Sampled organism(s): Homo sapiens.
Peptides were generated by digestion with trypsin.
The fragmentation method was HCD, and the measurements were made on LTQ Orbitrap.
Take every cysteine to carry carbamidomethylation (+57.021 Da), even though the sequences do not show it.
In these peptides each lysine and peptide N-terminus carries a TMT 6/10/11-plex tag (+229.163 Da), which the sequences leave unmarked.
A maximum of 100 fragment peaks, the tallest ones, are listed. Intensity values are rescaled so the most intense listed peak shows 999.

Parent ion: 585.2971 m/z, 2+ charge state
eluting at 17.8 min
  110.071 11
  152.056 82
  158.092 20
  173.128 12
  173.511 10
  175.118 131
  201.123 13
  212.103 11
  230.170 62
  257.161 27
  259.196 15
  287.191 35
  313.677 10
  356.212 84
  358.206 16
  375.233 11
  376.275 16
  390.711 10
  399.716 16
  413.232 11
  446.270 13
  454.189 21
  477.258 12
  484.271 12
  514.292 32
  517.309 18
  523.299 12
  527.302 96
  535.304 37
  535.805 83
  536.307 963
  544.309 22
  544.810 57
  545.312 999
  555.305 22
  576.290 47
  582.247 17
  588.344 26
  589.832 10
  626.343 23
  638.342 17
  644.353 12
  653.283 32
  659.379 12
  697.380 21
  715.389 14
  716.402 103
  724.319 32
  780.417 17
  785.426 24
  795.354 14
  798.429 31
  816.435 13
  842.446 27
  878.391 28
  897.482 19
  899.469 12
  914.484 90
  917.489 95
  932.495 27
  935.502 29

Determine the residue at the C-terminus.
R, that is, arginine.

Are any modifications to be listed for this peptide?
Yes, report phosphorylation on S2.

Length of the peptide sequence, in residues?
Number of residues: 10.

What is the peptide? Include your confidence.
GS[Phospho]GAAAATVR
Posterior probability: 99%

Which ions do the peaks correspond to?
175.118 = y1, 375.233 = y3, 446.270 = y4, 517.309 = y5, 588.344 = y6, 659.379 = y7, 716.402 = y8, 287.191 = b1, 454.189 = b2, 582.247 = b4, 653.283 = b5, 724.319 = b6, 795.354 = b7, 158.092 = y1-NH3, 257.161 = y2-NH3, 358.206 = y3-NH3, 785.426 = y9-H3PO4, 356.212 = b2-H3PO4, 413.232 = b3-H3PO4, 484.271 = b4-H3PO4, 555.305 = b5-H3PO4, 626.343 = b6-H3PO4, 697.380 = b7-H3PO4, 798.429 = b8-H3PO4, 878.391 = b8-H2O, 259.196 = a1, 536.307 = parent-H3PO4++, 576.290 = parent-H2O++, 173.128 = internal-TV-CO, 201.123 = internal-TV, 230.170 = intact tag

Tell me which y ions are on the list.
y1, y3, y4, y5, y6, y7 and y8.

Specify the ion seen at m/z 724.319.
You are looking at b6 at m/z 724.319, which corresponds to the first 6 residues (GSGAAA), charge 1+.

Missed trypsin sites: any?
Zero.